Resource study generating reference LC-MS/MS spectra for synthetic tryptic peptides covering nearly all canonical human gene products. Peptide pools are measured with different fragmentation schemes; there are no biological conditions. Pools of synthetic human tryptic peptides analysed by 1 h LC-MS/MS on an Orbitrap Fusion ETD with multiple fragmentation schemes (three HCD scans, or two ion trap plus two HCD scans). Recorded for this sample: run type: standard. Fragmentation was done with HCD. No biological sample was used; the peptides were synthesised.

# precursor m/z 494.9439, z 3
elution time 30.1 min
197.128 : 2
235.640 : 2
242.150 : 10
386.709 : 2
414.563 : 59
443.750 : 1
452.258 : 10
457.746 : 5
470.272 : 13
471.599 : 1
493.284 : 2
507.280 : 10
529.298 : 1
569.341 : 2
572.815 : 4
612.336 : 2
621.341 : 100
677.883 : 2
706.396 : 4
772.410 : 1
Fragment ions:
m/z 470.272: y4
m/z 235.640: y4(2+)
m/z 569.341: y5 +V
m/z 706.396: y6 +H
m/z 529.298: y9(2+) +THL
m/z 572.815: y10(2+) +S
m/z 621.341: y11(2+) +P
m/z 414.563: y11(3+)
m/z 677.883: y12(2+) +L
m/z 242.150: b3 +AGL
m/z 457.746: b9(2+)
m/z 507.280: b10(2+) +V
m/z 452.258: y4-H2O
m/z 612.336: y11-H2O(2+)
m/z 197.128: internal VP
Match: AGLPSTHLHVPTPR
Probability correct: 99%
Also possible: none in contention
Molecular formula: C66H107N21O18
Calculated mass: 1481.8103 Da
Precursor error: -0.3 ppm
Explained intensity: 97%
Precursor neutral mass: 1481.810 Da
Residues the ladder does not order: A1-G2, T6-L8, P11-R14